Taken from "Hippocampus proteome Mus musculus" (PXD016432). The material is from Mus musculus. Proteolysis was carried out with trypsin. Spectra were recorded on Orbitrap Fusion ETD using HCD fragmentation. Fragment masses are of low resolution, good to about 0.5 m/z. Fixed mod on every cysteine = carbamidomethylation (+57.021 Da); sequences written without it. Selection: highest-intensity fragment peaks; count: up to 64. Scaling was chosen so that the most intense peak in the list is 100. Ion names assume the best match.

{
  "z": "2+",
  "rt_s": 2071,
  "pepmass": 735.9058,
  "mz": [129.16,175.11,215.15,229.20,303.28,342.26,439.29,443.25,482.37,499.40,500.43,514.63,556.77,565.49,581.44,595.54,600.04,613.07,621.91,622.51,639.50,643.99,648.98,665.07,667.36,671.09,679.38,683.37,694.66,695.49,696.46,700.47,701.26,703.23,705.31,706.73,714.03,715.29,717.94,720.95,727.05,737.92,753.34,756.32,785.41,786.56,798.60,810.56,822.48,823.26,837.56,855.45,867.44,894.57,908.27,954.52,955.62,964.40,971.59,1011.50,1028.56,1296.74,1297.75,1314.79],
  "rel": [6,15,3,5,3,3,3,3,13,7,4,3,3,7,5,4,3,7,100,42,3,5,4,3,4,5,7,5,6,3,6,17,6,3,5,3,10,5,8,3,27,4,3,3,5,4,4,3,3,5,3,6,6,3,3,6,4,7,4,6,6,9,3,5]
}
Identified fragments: y1 +R at 175.11; y4 +PAR at 499.40; y10 at 971.59; y11 +G at 1028.56; y12++ +T at 565.49; y13++ +L at 621.91; y14++ +D at 679.38; b2 +LD at 229.20; b3 +L at 342.26; b4 +T at 443.25; b14 at 1296.74; y5-NH3 at 581.44; y7-NH3 at 753.34; y9-NH3 at 867.44; y11-NH3 at 1011.50; b8-H2O at 683.37; b10-H2O at 855.45; b5-H2O or y4-NH3 at 482.37; precursor-H2O++ at 727.05; b14 isotope at 1297.75
Interpretation: LDLTGSGGTAVPARR (99%)
Precursor mass error: +1.4 ppm
Bonds covered: 7 of 14
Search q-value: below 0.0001
Species: Mus musculus
Precursor neutral mass: 1469.797 Da
Residues the ladder does not order: S6-V11, P12-R14